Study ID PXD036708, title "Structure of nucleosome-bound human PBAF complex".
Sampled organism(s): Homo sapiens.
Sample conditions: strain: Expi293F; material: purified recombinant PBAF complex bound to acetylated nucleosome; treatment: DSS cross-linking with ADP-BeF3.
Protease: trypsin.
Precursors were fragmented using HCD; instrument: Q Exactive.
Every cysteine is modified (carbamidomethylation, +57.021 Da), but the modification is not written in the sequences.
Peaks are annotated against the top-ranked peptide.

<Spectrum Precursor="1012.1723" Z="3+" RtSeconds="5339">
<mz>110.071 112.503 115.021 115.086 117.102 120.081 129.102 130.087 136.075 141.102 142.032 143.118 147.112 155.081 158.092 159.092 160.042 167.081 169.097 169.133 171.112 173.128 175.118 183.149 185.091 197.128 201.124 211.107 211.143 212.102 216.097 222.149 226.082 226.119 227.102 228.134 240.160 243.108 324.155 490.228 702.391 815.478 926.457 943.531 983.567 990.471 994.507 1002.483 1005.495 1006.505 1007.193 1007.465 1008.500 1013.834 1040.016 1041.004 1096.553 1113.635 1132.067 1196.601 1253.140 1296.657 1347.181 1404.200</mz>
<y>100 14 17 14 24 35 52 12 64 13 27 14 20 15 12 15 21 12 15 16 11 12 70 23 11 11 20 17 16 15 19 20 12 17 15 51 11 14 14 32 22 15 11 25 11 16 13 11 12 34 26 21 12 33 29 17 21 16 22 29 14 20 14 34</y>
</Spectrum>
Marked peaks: 175.12 (y1); 702.39 (y7); 815.48 (y8); 943.53 (y9); 1113.64 (y11); 926.46 (y18^2); 990.47 (y19^2); 1040.02 (y20^2); 1096.55 (y21^2); 1132.07 (y22^2); 1196.60 (y23^2); 1253.14 (y24^2); 1296.66 (y25^2); 1347.18 (y26^2); 1404.20 (y27^2); 228.13 (b2); 158.09 (y1-17); 211.11 (b2-17); 1006.51 (precursor-17^3)
Putative IDs:
1. VQNTSLEAIVQNASSDNQGIQLSAVQAAR, carrying a sodium ion in place of a proton (+21.982 Da) at an undetermined site | strong
Protein: Importin subunit alpha-3 (KPNA4, O00629)
Protein positions: 68-96
Taxon: Homo sapiens